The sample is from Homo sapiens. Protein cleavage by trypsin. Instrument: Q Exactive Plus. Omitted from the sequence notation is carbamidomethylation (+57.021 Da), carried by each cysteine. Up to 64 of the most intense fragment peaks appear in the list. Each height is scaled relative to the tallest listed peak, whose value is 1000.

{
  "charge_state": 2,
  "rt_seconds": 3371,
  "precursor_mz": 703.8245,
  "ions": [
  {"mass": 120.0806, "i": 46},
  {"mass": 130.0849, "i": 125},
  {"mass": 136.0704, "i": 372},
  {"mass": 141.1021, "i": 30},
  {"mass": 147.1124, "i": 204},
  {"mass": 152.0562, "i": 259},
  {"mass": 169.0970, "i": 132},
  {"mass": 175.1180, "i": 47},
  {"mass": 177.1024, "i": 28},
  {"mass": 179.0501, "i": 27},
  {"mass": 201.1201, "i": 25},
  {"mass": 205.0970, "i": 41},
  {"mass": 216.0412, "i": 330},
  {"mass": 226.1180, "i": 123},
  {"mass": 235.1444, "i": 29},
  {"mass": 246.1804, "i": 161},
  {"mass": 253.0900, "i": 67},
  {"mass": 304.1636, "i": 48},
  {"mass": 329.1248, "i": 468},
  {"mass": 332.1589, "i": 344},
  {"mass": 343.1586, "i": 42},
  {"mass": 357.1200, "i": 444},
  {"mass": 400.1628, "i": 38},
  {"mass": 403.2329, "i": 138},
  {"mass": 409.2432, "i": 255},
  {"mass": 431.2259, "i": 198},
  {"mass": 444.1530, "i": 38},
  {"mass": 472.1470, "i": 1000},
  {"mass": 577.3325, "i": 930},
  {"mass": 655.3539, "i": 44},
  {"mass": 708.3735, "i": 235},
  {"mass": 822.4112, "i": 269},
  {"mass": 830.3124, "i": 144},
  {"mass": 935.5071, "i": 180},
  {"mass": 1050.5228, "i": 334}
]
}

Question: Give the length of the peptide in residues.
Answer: The peptide has 11 residues.

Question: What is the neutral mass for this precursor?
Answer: Using (m/z − 1.00728) × 2, the mass is 1405.634 Da.

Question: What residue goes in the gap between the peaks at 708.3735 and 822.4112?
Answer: It works out to 114.0377, which fits asparagine (N) (residue mass 114.0429).

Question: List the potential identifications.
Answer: LY(+79.97)DLNMPAYVK - almost certain

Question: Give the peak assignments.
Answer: 147.1124 -> y(1), 246.1804 -> y(2), 409.2432 -> y(3), 577.3325 -> y(5), 708.3735 -> y(6), 822.4112 -> y(7), 935.5071 -> y(8), 1050.5228 -> y(9), 357.1200 -> b(2), 472.1470 -> b(3), 830.3124 -> b(6), 130.0849 -> y(1)-NH3, 329.1248 -> a(2), 444.1530 -> a(3), 141.1021 -> int. PA-CO, 169.0970 -> int. PA, 332.1589 -> int. PAY, 343.1586 -> int. DLN, 431.2259 -> int. PAYV, 216.0412 -> Y(ph) immonium

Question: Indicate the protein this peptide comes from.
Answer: SH2/SH3 adapter protein NCK1 (NCK1, P16333), residues 104 to 114.

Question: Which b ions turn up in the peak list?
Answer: b2, b3 and b6.

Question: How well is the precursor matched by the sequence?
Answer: The error is -0.6 ppm, given a calculated m/z of 703.8249.

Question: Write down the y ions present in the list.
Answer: y1, y2, y3, y5, y6, y7, y8 and y9.